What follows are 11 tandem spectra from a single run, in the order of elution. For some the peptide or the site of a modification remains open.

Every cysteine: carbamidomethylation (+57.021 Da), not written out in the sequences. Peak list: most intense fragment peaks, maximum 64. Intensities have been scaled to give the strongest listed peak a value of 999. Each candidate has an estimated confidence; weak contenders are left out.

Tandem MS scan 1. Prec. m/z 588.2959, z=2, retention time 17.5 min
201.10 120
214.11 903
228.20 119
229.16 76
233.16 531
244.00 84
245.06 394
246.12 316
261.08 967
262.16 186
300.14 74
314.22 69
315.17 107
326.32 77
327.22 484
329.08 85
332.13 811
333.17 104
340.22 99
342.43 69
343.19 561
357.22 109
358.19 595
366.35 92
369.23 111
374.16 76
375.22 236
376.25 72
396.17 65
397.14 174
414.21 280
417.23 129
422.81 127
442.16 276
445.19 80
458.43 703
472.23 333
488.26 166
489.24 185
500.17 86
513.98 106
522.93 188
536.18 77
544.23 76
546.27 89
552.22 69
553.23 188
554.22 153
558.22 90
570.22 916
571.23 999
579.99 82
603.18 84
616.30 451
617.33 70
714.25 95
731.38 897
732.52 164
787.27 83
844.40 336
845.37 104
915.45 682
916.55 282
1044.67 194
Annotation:
m/z 374.16: y3
m/z 488.26: y4
m/z 616.30: y5
m/z 731.38: y6
m/z 366.35: y6++
m/z 844.40: y7
m/z 422.81: y7++
m/z 915.45: y8
m/z 458.43: y8++
m/z 1044.67: y9
m/z 522.93: y9++
m/z 261.08: b2
m/z 332.13: b3
m/z 445.19: b4
m/z 314.22: b3-H2O
m/z 233.16: a2
m/z 417.23: a4
m/z 357.22: y3-NH3 or y6-H2O++
m/z 617.33: y5 isotope
m/z 732.52: y6 isotope
m/z 845.37: y7 isotope
m/z 916.55: y8 isotope
Candidate peptides:
- MEAIDQNARK (99%)
PTMs: none
Formula: C47H82N16O17S
Observed mass: 1174.577 Da

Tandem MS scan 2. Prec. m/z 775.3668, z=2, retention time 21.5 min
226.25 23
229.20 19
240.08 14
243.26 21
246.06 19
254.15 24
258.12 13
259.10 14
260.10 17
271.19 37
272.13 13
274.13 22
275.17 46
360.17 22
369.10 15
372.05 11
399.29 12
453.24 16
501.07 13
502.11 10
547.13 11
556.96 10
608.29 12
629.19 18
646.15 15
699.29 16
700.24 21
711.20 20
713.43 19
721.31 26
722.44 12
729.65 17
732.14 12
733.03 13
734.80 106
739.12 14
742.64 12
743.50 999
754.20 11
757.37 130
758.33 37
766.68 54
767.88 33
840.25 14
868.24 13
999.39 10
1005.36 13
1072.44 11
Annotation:
m/z 271.19: b2
m/z 254.15: b2-NH3
m/z 243.26: a2
Candidate peptides:
- RNPIGSENMTGM(+15.99)AR (55%)
- RNPIGSENM(+15.99)TGMAR (35%)
The fragments leave the site open.
Observed mass: 1548.719 Da

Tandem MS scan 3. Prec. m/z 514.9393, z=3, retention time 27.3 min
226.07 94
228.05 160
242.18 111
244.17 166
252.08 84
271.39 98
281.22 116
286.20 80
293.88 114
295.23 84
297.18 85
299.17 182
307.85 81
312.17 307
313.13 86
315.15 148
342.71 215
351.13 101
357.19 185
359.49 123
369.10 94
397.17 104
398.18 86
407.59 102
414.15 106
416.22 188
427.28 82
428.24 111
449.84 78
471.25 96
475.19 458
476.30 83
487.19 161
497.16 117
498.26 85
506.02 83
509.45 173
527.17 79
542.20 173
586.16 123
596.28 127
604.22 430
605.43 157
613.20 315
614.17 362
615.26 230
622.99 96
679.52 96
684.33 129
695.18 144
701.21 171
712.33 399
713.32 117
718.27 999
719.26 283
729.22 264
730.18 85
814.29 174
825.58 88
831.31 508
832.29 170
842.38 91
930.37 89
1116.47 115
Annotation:
m/z 312.17: y2
m/z 475.19: y3
m/z 604.22: y4
m/z 718.27: y5
m/z 831.31: y6
m/z 416.22: y6++
m/z 930.37: y7
m/z 1116.47: y9
m/z 622.99: y10++
m/z 679.52: y11++
m/z 299.17: b3
m/z 427.28: b4
m/z 542.20: b5
m/z 613.20: b6
m/z 712.33: b7
m/z 357.19: b7++
m/z 701.21: y5-NH3
m/z 814.29: y6-NH3
m/z 476.30: y3 isotope
m/z 713.32: b7 isotope
m/z 719.26: y5 isotope
m/z 832.29: y6 isotope
Candidate peptides:
- GKIQDAVLNEYHR (99%)
PTMs: none
Formula: C67H107N21O21
Observed mass: 1541.796 Da

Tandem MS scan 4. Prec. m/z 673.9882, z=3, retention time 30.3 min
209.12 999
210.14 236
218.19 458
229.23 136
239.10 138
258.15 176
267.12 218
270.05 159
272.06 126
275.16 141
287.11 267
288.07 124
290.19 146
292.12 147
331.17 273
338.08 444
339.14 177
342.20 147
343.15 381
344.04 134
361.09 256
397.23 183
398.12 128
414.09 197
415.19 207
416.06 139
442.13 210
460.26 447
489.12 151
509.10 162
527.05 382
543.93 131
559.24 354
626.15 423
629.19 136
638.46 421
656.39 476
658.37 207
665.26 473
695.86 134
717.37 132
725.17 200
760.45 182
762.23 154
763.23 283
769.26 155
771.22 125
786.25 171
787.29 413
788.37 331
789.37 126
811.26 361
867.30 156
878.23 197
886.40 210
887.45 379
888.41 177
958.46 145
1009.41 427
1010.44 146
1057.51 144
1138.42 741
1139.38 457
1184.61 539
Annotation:
m/z 275.16: y2
m/z 489.12: y4
m/z 638.46: y11++
m/z 695.86: y12++
m/z 760.45: y13++
m/z 811.26: y14++
m/z 867.30: y15++
m/z 287.11: b3
m/z 258.15: y2-NH3
m/z 270.05: b3-NH3
Candidate peptides:
- NGDITEDELRASTEDVQK (90%)
PTMs: none
Formula: C81H134N24O36
Observed mass: 2018.943 Da

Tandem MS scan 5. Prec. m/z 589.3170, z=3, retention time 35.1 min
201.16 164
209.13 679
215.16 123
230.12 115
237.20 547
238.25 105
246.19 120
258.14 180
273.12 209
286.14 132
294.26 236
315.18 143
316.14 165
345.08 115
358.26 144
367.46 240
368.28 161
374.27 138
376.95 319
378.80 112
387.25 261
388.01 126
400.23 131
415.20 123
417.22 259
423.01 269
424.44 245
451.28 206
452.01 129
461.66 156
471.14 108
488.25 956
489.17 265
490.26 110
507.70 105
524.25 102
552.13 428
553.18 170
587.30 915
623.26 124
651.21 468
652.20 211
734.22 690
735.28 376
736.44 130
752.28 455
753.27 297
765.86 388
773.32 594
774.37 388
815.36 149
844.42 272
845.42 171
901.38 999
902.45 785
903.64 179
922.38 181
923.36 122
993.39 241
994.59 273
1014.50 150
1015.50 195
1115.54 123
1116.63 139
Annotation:
m/z 417.22: y3
m/z 488.25: y4
m/z 587.30: y5
m/z 773.32: y6
m/z 387.25: y6++
m/z 844.42: y7
m/z 901.38: y8
m/z 451.28: y8++
m/z 1014.50: y9
m/z 507.70: y9++
m/z 1115.54: y10
m/z 765.86: y14++
m/z 815.36: y15++
m/z 237.20: b2
m/z 552.13: b5
m/z 651.21: b6
m/z 752.28: b7
m/z 376.95: b7++
m/z 922.38: b9
m/z 461.66: b9++
m/z 993.39: b10
m/z 286.14: y2-NH3
m/z 471.14: y4-NH3
m/z 734.22: b7-H2O
m/z 623.26: a6
m/z 209.13: a2 or y3++
m/z 294.26: y5++ or b3
m/z 423.01: b4 or y7++
m/z 489.17: y4 isotope
m/z 553.18: b5 isotope
m/z 652.20: b6 isotope
m/z 735.28: b7-H2O isotope
m/z 845.42: y7 isotope
m/z 923.36: b9 isotope
Candidate peptides:
- HVGEEVTIGAWVANKR (99%)
PTMs: none
Formula: C78H124N24O23
Observed mass: 1764.929 Da

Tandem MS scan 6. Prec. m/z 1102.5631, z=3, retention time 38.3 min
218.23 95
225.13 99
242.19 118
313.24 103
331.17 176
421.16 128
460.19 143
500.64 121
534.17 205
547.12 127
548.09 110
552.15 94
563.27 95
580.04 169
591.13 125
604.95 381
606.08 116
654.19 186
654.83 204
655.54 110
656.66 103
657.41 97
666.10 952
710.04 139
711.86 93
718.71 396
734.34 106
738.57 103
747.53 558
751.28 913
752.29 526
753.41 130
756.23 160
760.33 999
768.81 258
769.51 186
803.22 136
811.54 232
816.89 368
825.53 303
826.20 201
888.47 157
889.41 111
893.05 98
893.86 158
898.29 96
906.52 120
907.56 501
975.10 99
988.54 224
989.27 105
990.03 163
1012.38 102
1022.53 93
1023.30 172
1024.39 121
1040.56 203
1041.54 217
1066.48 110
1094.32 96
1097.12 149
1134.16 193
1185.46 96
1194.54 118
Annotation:
m/z 218.23: y2
m/z 331.17: y3
m/z 460.19: y4
m/z 654.19: y6
m/z 751.28: y7
m/z 888.47: y8
m/z 666.10: y13++
m/z 747.53: y14++
m/z 756.23: y21+++
m/z 242.19: b2
m/z 313.24: b3
m/z 1040.56: b9
m/z 718.71: b13++
m/z 825.53: b15++
m/z 988.54: b17++
m/z 225.13: b2-NH3
m/z 604.95: b11++ or b16+++
m/z 768.81: b14++ or b21+++
m/z 816.89: b15-H2O++ or b15-NH3++
m/z 1022.53: b9-H2O or y28+++
m/z 752.29: y7 isotope
m/z 889.41: y8 isotope
Candidate peptides:
- KIASFLENHPAVQTLYYPGSSNHPGHELAK (99%)
PTMs: none
Formula: C150H225N41O44
Observed mass: 3304.667 Da

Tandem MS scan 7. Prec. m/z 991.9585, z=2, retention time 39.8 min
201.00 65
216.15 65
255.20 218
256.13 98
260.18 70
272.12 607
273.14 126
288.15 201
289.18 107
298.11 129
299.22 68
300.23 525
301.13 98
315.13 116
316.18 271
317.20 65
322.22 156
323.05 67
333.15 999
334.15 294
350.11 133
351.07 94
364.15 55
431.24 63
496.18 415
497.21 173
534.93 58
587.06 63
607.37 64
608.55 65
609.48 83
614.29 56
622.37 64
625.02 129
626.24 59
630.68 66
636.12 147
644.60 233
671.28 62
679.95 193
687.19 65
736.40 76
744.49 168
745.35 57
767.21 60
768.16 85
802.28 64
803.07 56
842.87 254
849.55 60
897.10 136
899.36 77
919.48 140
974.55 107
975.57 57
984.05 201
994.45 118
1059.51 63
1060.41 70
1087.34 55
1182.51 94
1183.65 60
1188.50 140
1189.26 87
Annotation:
m/z 333.15: y2
m/z 496.18: y3
m/z 625.02: y4
m/z 767.21: y6
m/z 300.23: b2
m/z 431.24: b3
m/z 687.19: b5
m/z 802.28: b6
m/z 1087.34: b8
m/z 679.95: b11++
m/z 744.49: b12++
m/z 315.13: y2-H2O
m/z 316.18: y2-NH3
m/z 607.37: y4-H2O
m/z 272.12: a2
m/z 1059.51: a8
m/z 1188.50: a9
m/z 497.21: y3 isotope
Candidate peptides:
- WLMQQDREEAAEYWK (99%)
PTMs: none
Formula: C89H127N23O27S
Observed mass: 1981.902 Da

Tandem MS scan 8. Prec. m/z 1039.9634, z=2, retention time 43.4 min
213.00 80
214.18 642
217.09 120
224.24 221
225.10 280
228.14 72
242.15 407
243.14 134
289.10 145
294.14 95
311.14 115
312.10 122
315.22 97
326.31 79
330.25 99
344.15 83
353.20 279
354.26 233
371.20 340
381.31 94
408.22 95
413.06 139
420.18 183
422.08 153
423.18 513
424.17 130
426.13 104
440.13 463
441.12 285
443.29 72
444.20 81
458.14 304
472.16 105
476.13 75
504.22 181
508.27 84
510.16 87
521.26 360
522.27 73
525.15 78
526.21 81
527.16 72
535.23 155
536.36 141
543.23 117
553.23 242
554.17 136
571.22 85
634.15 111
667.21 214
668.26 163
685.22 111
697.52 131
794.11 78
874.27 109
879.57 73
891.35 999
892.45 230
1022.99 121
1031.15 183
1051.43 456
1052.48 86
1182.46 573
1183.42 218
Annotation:
m/z 289.10: y2
m/z 420.18: y3
m/z 521.26: y4
m/z 891.35: y7
m/z 1051.43: y8
m/z 526.21: y8++
m/z 1182.46: y9
m/z 242.15: b2
m/z 371.20: b3
m/z 458.14: b4
m/z 571.22: b5
m/z 685.22: b6
m/z 504.22: y4-NH3
m/z 225.10: b2-NH3
m/z 353.20: b3-H2O
m/z 440.13: b4-H2O
m/z 553.23: b5-H2O
m/z 879.57: b8-H2O
m/z 214.18: a2
m/z 543.23: a5
m/z 1031.15: parent-H2O++
m/z 522.27: y4 isotope
m/z 892.45: y7 isotope
m/z 1052.48: y8 isotope
m/z 1183.42: y9 isotope
Candidate peptides:
- QIESLNPDMCPCLTMNR (99%)
PTMs: only the fixed ones
Formula: C83H139N25O29S4
Observed mass: 2077.912 Da

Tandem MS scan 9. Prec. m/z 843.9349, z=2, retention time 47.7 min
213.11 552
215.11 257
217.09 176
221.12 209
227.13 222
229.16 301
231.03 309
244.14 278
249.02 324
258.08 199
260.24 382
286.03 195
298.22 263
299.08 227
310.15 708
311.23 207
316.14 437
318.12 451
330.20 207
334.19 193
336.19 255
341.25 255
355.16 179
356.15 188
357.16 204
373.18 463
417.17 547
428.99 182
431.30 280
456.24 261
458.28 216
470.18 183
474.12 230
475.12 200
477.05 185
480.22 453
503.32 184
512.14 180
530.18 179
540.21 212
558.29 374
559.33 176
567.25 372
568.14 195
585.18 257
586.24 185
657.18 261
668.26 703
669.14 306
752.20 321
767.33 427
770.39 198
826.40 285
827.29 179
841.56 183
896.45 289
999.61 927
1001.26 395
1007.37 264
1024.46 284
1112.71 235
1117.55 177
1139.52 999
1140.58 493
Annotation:
m/z 310.15: y2
m/z 480.22: y4
m/z 567.25: y5
m/z 668.26: y6
m/z 767.33: y7
m/z 896.45: y8
m/z 1024.46: y9
m/z 1139.52: y10
m/z 334.19: b3
m/z 316.14: b3-H2O
m/z 417.17: b4-H2O
m/z 530.18: b5-H2O
m/z 669.14: y6 isotope
m/z 1140.58: y10 isotope
Candidate peptides:
- VSFTLDQEVTSGLYK (99%)
PTMs: none
Formula: C76H119N17O26
Observed mass: 1685.855 Da

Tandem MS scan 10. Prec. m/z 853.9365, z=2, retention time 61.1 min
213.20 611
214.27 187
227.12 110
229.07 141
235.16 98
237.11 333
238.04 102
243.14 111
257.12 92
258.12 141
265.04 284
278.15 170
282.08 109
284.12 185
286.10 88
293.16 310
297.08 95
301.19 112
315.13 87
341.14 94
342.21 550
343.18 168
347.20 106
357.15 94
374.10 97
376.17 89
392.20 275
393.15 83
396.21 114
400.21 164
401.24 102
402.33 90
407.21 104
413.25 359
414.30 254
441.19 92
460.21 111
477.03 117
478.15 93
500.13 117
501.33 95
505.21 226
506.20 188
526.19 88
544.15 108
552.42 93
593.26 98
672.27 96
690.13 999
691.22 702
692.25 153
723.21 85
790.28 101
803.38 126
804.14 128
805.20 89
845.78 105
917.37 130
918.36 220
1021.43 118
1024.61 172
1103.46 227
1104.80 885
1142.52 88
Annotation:
m/z 278.15: y2
m/z 407.21: y3
m/z 593.26: y4
m/z 690.13: y5
m/z 803.38: y6
m/z 917.37: y7
m/z 1103.46: y8
m/z 552.42: y8++
m/z 213.20: b2
m/z 342.21: b3
m/z 505.21: b4
m/z 790.28: b6
m/z 672.27: y5-H2O
Candidate peptides:
- LVEYVWNIPWEMK (99%)
PTMs: none
Formula: C83H119N17O20S
Observed mass: 1705.858 Da

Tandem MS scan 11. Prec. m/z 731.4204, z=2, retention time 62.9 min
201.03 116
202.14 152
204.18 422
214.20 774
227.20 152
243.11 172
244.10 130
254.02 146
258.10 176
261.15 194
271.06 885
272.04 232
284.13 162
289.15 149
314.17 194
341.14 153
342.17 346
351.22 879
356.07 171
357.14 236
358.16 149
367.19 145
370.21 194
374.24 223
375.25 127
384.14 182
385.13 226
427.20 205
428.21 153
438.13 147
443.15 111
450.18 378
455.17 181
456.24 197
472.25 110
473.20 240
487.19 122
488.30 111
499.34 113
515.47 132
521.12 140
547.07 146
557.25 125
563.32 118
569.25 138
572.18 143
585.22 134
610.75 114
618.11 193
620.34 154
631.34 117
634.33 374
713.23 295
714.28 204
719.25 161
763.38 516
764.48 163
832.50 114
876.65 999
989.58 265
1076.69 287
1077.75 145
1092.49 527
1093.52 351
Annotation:
m/z 204.18: y2
m/z 351.22: y3
m/z 450.18: y4
m/z 563.32: y5
m/z 634.33: y6
m/z 763.38: y7
m/z 876.65: y8
m/z 989.58: y9
m/z 1076.69: y10
m/z 473.20: b5
m/z 254.02: b3-H2O
m/z 455.17: b5-H2O
m/z 456.24: b5-NH3
m/z 569.25: b6-NH3
m/z 764.48: y7 isotope
m/z 1077.75: y10 isotope
Candidate peptides:
- LASNSLLEALVFGK (98%)
PTMs: none
Formula: C67H112N16O20
Observed mass: 1460.826 Da

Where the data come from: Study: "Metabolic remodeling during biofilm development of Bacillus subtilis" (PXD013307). Sample origin: Bacillus subtilis subsp. subtilis NCIB 3610 = ATCC 6051 = DSM 10. Recorded for this sample: strain: NCIB 3610; material: pellicle biofilm cells; time: 32 h. The peptides come from proteins digested with trypsin. Fragmentation type: HCD. Fragment masses are of low resolution, good to about 0.5 m/z.